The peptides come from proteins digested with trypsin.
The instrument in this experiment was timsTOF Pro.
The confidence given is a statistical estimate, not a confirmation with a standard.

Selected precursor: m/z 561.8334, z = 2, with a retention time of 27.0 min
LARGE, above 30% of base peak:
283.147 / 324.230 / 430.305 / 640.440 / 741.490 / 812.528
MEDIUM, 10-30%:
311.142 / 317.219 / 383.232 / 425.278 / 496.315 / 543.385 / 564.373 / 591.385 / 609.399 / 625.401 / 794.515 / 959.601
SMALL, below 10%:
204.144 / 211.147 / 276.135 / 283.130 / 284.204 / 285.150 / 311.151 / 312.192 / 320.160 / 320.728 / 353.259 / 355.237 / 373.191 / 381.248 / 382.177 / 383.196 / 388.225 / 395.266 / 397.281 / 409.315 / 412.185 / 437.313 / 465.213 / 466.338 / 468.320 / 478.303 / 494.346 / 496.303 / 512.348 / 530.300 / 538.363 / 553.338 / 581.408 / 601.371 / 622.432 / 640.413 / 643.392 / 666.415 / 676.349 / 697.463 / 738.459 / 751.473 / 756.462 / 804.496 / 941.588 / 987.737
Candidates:
1. YFATPLLLGK [secure]
Mods: none
Formula: C56H87N11O13
Theoretical neutral mass: 1121.6485 Da
Intensity explained: 69%
Residues the ladder does not order: L8-K10
Ion assignments:
- y3 +LGK, 317.22
- y4 +L, 430.31
- y5 +L, 543.39
- y6 +P, 640.44
- y6^2, 320.73
- y7 +T, 741.49
- y8 +A, 812.53
- y9 +F, 959.60
- b2 +YF, 311.14
- b3 +A, 382.18
- y8-H2O, 794.52
- y9-H2O, 941.59
- b4-H2O, 465.21
- a2, 283.15
- int(PL), 211.15
- int(TPL), 312.19
- int(FAT), 320.16
- int(PLL), 324.23
- int(ATPL), 383.23
- int(LLLG), 397.28
- int(TPLL), 425.28
- int(PLLL), 437.31